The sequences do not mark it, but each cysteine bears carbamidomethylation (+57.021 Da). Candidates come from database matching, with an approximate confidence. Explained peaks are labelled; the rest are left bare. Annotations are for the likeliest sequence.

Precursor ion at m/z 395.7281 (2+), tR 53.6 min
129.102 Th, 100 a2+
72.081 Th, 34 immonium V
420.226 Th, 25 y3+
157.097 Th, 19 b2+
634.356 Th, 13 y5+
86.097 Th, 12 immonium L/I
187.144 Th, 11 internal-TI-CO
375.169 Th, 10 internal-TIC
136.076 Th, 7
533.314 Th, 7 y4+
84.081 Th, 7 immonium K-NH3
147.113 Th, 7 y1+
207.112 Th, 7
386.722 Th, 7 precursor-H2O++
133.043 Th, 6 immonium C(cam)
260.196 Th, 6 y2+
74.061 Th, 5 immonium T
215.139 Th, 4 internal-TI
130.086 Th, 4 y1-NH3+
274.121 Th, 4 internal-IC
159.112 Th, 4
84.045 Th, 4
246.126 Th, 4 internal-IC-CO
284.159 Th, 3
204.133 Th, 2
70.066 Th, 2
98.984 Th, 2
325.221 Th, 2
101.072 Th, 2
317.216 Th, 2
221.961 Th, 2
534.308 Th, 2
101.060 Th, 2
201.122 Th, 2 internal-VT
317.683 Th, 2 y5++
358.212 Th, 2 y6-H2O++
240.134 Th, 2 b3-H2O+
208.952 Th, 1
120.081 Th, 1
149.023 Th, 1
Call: GVTICIK
How sure: near certain
Modifications: only the fixed ones | Calculated mass: 789.4419 Da | Species: Bacillus atrophaeus | Measured neutral mass: 789.442 Da | Order not shown by the fragments: G1-V2

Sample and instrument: Sample: Bacillus atrophaeus ATCC 9372. Shotgun proteomics was used to catalogue the proteome of Bacillus atrophaeus spores, a biological indicator used to test decontamination procedures. Four spore protein samples were analysed. Proteins were digested with trypsin. Recorded on Q Exactive HF.